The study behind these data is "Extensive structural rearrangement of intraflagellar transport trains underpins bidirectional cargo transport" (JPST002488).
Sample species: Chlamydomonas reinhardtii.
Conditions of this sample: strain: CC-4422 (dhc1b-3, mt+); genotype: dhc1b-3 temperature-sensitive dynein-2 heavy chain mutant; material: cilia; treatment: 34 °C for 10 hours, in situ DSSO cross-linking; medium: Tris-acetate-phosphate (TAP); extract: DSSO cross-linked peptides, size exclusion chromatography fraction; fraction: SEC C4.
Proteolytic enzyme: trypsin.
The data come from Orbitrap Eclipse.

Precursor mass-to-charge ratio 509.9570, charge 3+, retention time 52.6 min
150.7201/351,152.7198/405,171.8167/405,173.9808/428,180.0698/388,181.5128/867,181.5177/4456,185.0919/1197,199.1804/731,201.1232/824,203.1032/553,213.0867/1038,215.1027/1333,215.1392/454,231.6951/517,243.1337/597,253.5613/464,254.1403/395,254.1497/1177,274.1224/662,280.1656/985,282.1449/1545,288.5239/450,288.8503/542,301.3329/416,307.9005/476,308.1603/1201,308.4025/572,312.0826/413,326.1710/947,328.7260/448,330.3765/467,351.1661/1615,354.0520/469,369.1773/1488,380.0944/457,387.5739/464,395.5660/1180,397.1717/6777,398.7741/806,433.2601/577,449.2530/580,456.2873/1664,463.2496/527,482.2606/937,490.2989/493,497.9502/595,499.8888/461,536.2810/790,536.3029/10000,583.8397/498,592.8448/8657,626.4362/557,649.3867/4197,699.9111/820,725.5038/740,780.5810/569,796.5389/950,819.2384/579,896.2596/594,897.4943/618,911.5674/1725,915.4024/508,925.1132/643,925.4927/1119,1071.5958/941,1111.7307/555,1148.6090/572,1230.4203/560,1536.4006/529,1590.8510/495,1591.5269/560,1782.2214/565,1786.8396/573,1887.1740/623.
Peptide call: ETILC(cam)DAVRPLLK
Conf.: secure
Modifications: carbamidomethylation on C5 | Error: +0.1 ppm | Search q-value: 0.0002 | Source protein: Uncharacterized protein (CHLRE_16g684350v5, A0A2K3CUU1) | Protein positions: 62-74
Ions assigned: 626.4362 -> y5, 725.5038 -> y6, 796.5389 -> y7, 398.7741 -> y7++, 911.5674 -> y8, 456.2873 -> y8++, 1071.5958 -> y9, 536.3029 -> y9++, 592.8448 -> y10++, 395.5660 -> y10+++, 649.3867 -> y11++, 433.2601 -> y11+++, 699.9111 -> y12++, 583.8397 -> y10-H2O++, 213.0867 -> b2-H2O, 326.1710 -> b3-H2O, 203.1032 -> a2, 215.1392 -> internal TI, 274.1224 -> internal LC(cam)